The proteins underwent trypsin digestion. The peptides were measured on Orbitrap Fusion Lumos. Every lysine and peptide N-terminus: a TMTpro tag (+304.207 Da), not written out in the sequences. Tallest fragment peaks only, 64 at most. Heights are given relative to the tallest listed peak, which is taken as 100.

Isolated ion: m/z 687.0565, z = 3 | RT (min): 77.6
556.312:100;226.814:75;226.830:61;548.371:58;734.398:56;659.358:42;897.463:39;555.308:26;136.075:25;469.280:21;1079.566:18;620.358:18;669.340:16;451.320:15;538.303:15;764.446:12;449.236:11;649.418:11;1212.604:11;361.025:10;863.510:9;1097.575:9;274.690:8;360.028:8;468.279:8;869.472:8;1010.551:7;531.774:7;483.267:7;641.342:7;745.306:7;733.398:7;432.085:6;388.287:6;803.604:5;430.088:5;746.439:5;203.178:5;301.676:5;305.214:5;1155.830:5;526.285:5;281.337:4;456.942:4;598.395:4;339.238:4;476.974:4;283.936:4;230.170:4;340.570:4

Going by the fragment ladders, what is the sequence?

The precursor m/z of 687.0565 at charge 3+ translates to a neutral mass of 2058.148 Da.

Take water plus a proton (19.018) as the start and read the y series from the C-terminus:
y1 451.320: +432.302 = K(+304.21)
y2 548.371: +97.051 = P
y3 649.418: +101.047 = T
y4 764.446: +115.028 = D
y5 863.510: +99.064 = V
From the last y ion to the intact peptide (MH+): 1195.64 = a gap, left open

b ladder as read from the N-terminus, with a proton (1.007) as the base:
b ion 620.358: +619.351 = a gap, left open
b ion 734.398: +114.040 = N
b ion 897.463: +163.065 = Y
b ion 1010.551: +113.088 = L/I
b ion 1097.575: +87.024 = S

From b 1097.575, y 863.510 and the neutral mass: 99.08 = V

Putting the steps together: (619.351 Da)NYLSVVDTPK. This is not a full sequence. Mass does not tell L from I, so L stands for either.

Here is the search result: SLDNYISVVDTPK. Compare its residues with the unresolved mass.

- (+304.21)-SLD: calculated 619.350, observed 619.351
Total: 2058.149 Da calculated, 2058.148 Da from the precursor.

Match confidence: 0.99
Labelled peaks: imm Y = 136.075 | y2^2 = 274.690 | cleaved tag = 305.214 | y1 = 451.320 | y2 = 548.371 | b3 = 620.358 | y3 = 649.418 | b4 = 734.398 | y4-H2O = 746.439 | y4 = 764.446 | y5 = 863.510 | a5 = 869.472 | b5 = 897.463 | b6 = 1010.551 | b7-H2O = 1079.566 | b7 = 1097.575